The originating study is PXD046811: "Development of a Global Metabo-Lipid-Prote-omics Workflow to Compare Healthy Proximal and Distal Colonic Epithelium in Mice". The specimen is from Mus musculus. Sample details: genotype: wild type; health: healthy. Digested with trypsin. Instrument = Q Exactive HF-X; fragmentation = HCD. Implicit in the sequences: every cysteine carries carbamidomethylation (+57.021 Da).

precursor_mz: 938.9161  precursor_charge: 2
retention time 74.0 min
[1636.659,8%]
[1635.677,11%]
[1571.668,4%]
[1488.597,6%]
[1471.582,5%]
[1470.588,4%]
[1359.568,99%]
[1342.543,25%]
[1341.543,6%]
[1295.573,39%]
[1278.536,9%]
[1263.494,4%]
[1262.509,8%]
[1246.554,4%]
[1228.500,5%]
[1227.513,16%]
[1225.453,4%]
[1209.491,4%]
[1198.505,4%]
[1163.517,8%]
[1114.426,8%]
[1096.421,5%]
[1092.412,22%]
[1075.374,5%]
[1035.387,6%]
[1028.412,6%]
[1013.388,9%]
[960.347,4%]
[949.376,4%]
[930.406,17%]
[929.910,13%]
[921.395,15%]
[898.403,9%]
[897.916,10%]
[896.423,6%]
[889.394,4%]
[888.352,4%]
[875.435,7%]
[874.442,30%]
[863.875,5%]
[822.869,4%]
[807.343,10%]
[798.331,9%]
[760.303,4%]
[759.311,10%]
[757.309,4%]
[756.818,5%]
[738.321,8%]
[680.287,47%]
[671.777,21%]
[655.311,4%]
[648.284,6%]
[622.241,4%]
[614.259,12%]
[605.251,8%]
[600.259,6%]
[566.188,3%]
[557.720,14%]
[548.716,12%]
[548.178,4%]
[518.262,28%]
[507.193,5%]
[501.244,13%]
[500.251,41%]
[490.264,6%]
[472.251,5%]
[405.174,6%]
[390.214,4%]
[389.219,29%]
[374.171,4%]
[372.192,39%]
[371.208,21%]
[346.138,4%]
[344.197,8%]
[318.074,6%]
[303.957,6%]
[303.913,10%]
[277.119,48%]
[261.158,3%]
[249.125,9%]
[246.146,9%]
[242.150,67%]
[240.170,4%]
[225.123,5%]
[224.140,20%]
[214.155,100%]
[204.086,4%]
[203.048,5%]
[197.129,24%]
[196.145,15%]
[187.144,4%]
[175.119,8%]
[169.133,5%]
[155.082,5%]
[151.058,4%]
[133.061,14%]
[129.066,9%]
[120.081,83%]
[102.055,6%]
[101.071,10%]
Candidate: QIFEPGLGM[Oxidation]EHCDTLN - secure
Mods: oxidation on M9; Chemical formula: C79H121N21O28S2; Mass error: +2.4 ppm; Matched intensity: 69%; Source protein: Calponin-1 (Cnn1, Q08091); Protein positions: 227-242; Precursor neutral mass: 1875.818 Da; Residues whose order the peaks leave open: Q1-I2, G6-L7, C12-T14
Peaks accounted for: a_1 = 101.071, imm. E = 102.055, imm. F = 120.081, y_1 = 133.061, int PG = 155.082, a_2 = 214.155, b_2-H2O = 224.140, b_2-NH3 = 225.123, b_2 = 242.150, y_2 = 246.146, int FE-CO = 249.125, int IF = 261.158, int FE = 277.119, b_3-H2O = 371.208, b_3-NH3 = 372.192, int FEP = 374.171, b_3 = 389.219, a_4 = 490.264, b_4-H2O = 500.251, b_4 = 518.262, y_5 = 622.241, y_12-CH4SO++ = 648.284, b_6-NH3 = 655.311, y_12-NH3++ = 671.777, y_12++ = 680.287, b_13-H2O++ = 756.818, b_13-NH3++ = 757.309, y_6 = 759.311, b_14-H2O++ = 807.343, b_15-H2O++ = 863.875, y_7 = 888.352, precursor-H2O++ = 929.910, precursor-NH3++ = 930.406, y_9-CH4SO = 1028.412, y_8 = 1035.387, y_9-NH3 = 1075.374, y_9 = 1092.412, y_11 = 1262.509, y_12-CH4SO = 1295.573, y_12-H2O = 1341.543, y_12-NH3 = 1342.543, y_12 = 1359.568, y_13-H2O = 1470.588, y_13-NH3 = 1471.582, y_13 = 1488.597, y_14 = 1635.677